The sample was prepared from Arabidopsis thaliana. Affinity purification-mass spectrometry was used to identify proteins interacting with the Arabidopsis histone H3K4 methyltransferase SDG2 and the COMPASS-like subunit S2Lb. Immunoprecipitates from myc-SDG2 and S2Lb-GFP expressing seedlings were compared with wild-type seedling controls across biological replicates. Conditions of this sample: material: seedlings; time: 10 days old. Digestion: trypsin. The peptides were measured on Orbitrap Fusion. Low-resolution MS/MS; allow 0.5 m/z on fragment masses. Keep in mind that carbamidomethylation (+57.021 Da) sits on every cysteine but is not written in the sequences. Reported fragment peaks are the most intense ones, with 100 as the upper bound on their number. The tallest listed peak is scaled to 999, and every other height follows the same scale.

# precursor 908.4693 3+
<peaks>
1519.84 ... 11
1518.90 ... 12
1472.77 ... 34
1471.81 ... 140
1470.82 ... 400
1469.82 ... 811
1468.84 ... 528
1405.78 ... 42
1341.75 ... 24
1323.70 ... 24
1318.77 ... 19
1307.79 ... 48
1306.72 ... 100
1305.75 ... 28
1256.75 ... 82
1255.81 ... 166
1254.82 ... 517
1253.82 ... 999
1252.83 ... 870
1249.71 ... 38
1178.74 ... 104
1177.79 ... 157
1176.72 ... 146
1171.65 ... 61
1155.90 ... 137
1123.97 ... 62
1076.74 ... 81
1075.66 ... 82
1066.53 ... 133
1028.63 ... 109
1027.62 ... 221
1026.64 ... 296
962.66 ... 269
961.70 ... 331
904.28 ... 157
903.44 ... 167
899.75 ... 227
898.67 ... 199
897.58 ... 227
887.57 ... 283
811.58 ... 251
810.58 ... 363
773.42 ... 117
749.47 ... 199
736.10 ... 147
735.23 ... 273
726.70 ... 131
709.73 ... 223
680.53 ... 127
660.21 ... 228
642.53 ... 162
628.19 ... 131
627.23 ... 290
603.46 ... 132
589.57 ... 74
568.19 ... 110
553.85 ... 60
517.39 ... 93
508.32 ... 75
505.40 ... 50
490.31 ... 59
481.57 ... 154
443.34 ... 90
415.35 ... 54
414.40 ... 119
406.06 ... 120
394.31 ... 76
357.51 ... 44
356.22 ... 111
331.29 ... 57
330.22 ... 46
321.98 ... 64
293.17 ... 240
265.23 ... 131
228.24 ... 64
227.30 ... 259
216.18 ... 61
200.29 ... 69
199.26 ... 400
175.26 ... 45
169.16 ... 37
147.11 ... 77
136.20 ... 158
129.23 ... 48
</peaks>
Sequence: RLVAYHEAGHALVGALM[+15.9949]PEYDPVAK
Conf.: probable
Modifications: oxidation on M17
Backbone bonds with an ion: 12 of 24
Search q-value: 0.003
Residues the ladder does not order: R1-H10, P18-Y20, P22-V23
Annotation:
1253.82: b23^2
660.21: b12^2
709.73: b13^2
903.44: b17^2
136.20: imm Y
1155.90: b21^2
603.46: b5 or b11^2
265.23: y5^2
414.40: y4
773.42: b15^2
568.19: b10^2
1306.72: y12
147.11: y1
553.85: b16^3
1307.79: y12 isotope
1405.78: y13
1249.71: y11
1318.77: b12
1518.90: y14
1519.84: y14 isotope